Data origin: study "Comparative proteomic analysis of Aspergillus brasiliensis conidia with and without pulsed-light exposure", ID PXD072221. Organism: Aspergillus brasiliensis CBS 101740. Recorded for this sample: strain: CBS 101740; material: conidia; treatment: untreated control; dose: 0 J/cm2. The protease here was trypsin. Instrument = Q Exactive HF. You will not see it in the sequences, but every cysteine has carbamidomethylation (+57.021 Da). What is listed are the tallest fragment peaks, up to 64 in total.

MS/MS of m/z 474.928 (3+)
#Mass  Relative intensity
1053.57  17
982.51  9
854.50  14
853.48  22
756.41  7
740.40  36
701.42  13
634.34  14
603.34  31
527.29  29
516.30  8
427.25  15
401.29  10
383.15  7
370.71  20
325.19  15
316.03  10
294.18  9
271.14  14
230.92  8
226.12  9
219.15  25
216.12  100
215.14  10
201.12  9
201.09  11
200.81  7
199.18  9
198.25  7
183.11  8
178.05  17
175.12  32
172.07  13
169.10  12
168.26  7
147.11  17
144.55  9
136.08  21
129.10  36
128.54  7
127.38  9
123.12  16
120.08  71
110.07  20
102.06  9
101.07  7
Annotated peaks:
ion	m/z
y_1	175.12
y_3	401.29
y_5	603.34
y_6	740.40
y_6 2+	370.71
y_7	853.48
y_7 2+	427.25
y_9	1053.57
y_9 2+	527.29
b_3	271.14
imm E	102.06
imm H	110.07
Putative IDs:
* VNGVAELHSDLLR [high, 99%]
Modified residues: none
Chemical formula: C61H103N19O20
Matched intensity: 32%
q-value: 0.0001
Protein match: Alpha-1,4 glucan phosphorylase (ASPBRDRAFT_671154, A0A1L9UPZ3)
Position in protein: 497-509
Order not fixed by the main ion series: V1-G3, A5-E6, S9-D10